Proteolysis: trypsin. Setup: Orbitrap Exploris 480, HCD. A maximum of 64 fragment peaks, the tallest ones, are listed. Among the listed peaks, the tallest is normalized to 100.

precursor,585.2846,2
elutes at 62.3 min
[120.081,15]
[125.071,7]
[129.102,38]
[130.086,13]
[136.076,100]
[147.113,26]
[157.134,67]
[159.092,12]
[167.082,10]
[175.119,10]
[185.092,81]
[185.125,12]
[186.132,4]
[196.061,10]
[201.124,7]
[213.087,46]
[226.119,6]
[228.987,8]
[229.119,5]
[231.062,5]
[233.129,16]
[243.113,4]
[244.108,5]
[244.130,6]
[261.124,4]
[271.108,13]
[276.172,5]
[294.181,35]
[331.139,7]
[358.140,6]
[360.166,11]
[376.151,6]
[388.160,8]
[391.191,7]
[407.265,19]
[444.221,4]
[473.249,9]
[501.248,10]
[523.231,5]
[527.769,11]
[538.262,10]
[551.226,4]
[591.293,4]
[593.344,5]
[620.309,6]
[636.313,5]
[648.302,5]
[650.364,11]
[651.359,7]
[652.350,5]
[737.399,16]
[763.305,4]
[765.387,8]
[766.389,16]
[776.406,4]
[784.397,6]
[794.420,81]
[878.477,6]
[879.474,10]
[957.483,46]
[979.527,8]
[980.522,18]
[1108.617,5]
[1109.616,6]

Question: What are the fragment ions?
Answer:
147.11 → y1
294.18 → y2
407.27 → y3
593.34 → y4
650.36 → y5
737.40 → y6
794.42 → y7
957.48 → y8
527.77 → y9^2
213.09 → b2
376.15 → b3
763.31 → b7
129.10 → y1-H2O
130.09 → y1-NH3
276.17 → y2-H2O
776.41 → y7-H2O
358.14 → b3-H2O
185.09 → a2
233.13 → int PY-CO
244.11 → int GW
261.12 → int PY
331.14 → int SGW
388.16 → int GSGW
444.22 → int SGWL
120.08 → imm. F
136.08 → imm. Y
159.09 → imm. W

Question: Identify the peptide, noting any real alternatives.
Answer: {"DPYGSGWLFK": "almost certain, 99%"}
Probable second peptide in the scan: AIDDIDKTINLFSER, charge 3, m/z 583.97; its peaks: y1 175.12, y3 391.19, y4 538.26, y6 765.39, y7 878.48, y8 979.53